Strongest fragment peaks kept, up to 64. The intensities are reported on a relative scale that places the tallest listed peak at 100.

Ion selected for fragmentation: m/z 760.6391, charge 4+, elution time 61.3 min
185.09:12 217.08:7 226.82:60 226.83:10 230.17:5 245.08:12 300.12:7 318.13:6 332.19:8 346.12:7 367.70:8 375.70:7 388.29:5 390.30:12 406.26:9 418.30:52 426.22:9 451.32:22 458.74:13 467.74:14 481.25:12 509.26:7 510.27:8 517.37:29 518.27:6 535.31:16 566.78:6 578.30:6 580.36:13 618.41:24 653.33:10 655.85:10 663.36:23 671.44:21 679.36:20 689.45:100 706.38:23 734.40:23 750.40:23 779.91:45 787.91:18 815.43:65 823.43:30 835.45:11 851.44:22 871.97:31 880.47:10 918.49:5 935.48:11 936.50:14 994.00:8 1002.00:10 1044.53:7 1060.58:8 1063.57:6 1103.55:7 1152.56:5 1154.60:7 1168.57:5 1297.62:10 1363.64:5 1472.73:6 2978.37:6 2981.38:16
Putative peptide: no peptide assigned

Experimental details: The proteins were cleaved with trypsin. Data acquired on Orbitrap Fusion Lumos.